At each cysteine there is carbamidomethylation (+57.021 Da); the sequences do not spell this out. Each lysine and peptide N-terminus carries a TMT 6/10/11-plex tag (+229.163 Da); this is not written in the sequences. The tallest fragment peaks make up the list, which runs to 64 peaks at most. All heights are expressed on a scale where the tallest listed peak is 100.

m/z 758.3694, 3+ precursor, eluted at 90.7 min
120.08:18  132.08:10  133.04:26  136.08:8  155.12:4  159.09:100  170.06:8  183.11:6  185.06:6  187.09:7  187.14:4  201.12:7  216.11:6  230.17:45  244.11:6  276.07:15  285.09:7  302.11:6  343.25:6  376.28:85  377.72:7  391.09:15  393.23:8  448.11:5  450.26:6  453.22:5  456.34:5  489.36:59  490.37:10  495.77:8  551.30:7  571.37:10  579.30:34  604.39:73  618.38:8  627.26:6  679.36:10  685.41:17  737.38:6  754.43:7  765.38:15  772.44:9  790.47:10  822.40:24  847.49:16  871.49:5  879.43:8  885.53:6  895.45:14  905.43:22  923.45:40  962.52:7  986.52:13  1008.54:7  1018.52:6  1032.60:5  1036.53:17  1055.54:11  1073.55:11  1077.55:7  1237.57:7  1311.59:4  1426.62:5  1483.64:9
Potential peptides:
- YGEWGTICDDGWDIK [0.99]
PTMs: only the fixed ones | Monoisotopic mass: 2272.0876 Da | Matched intensity: 75% | Cleavages seen: 14 of 14 | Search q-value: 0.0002 | Protein match: Apoptosis inhibitor of macrophage (CD5L, W8VYQ1) | Position in protein: 42-56 | Residues the ladder does not order: none
Peak labels:
120.08:18(none)  132.08:10(none)  133.04:26(immonium C(cam))  136.08:8(immonium Y)  155.12:4(none)  159.09:100(immonium W)  170.06:8(none)  183.11:6(none)  185.06:6(none)  187.09:7(none)  187.14:4(none)  201.12:7(none)  216.11:6(int. WG-CO)  230.17:45(cleaved tag)  244.11:6(int. WG)  276.07:15(int. CD)  285.09:7(none)  302.11:6(int. WD)  343.25:6(none)  376.28:85(y1+)  377.72:7(none)  391.09:15(int. CDD)  393.23:8(b1+)  448.11:5(int. CDDG)  450.26:6(b2+)  453.22:5(none)  456.34:5(none)  489.36:59(y2+)  490.37:10(none)  495.77:8(none)  551.30:7(a3+)  571.37:10(none)  579.30:34(b3+)  604.39:73(y3+)  618.38:8(none)  627.26:6(none)  679.36:10(none)  685.41:17(none)  737.38:6(a4+)  754.43:7(none)  765.38:15(b4+)  772.44:9(none)  790.47:10(y4+)  822.40:24(b5+)  847.49:16(y5+)  871.49:5(none)  879.43:8(none)  885.53:6(none)  895.45:14(a6+)  905.43:22(b6-H2O+)  923.45:40(b6+)  962.52:7(y6+)  986.52:13(none)  1008.54:7(a7+)  1018.52:6(b7-H2O+)  1032.60:5(none)  1036.53:17(b7+)  1055.54:11(none)  1073.55:11(none)  1077.55:7(y7+)  1237.57:7(y8+)  1311.59:4(b9+)  1426.62:5(b10+)  1483.64:9(b11+)

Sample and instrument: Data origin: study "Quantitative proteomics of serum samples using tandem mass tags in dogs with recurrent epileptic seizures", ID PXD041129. The sample comes from Canis lupus. Recorded for this sample: material: serum. The proteins had been digested by trypsin. Run on Q Exactive.